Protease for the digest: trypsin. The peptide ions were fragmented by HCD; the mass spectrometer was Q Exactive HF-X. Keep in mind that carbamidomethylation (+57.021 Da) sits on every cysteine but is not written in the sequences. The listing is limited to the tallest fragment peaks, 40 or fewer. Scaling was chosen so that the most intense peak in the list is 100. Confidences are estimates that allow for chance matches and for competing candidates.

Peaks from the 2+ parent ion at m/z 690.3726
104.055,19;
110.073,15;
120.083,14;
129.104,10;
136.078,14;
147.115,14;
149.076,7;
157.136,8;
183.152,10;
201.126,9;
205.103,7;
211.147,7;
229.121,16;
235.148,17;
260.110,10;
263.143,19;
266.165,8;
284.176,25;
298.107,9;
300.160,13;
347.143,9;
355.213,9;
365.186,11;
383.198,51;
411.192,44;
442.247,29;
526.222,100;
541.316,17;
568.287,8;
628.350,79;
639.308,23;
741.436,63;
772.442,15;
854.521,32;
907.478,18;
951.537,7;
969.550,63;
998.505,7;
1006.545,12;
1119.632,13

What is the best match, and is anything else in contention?
(-17.03)-QDAIDLLSVSAHK
Conf.: high, 99%

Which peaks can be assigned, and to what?
y1+: 147.115
y2+: 284.176
y3+: 355.213
y4+: 442.247
y5+: 541.316
y6+: 628.350
y7+: 741.436
y8+: 854.521
y9+: 969.550
b3+: 298.107
b4+: 411.192
b5+: 526.222
b6+: 639.308
y1-H2O+: 129.104
y2-H2O+: 266.165
y9-H2O+: 951.537
a4+: 383.198
LS internal: 201.126
ID internal: 229.121
DAI internal: 300.160
imm H: 110.073

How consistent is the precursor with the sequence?
A theoretical m/z of 690.3619 puts the error at +15.5 ppm.

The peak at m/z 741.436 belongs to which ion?
At m/z 741.436: y7+, corresponding to the last 7 residues (LSVSAHK), charge 1+.

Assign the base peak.
The ion b5+ gives the peak at m/z 526.222; it corresponds to the first 5 residues (QDAID), charge 1+.

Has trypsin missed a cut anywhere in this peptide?
It has none.